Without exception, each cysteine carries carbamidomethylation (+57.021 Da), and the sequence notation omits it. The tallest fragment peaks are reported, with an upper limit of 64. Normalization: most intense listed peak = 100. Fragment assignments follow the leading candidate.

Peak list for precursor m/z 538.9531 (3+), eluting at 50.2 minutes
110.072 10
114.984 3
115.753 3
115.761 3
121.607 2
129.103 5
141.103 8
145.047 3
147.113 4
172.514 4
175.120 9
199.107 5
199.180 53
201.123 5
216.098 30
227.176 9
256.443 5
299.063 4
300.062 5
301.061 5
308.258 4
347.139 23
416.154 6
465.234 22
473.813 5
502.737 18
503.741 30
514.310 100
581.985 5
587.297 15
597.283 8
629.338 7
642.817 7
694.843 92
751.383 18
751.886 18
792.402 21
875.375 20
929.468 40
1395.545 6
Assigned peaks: {"514.310": "y4", "694.843": "y11^2+", "199.180": "a2", "929.468": "y7", "216.098": "int SQ", "347.139": "int SQM", "465.234": "y7^2+", "792.402": "y6", "751.886": "y12^2+ isotope", "751.383": "y12^2+", "587.297": "y9^2+", "110.072": "imm(H)", "227.176": "b2", "175.120": "y1", "642.817": "y10-NH3^2+", "629.338": "y5", "416.154": "int HYD", "201.123": "int LS"}
Peptide candidates:
1) LLSQMLHYDPNKR (secure, 99%)
Molecular formula: C71H115N21O20S
Share of listed intensity explained: 76%
Bonds covered: 8 of 12
Precursor neutral mass: 1613.837 Da
Residues the ladder does not order: S3-Q4, M5-L6, P10-K12

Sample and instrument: Species sampled: Homo sapiens. Fragmentation used: HCD.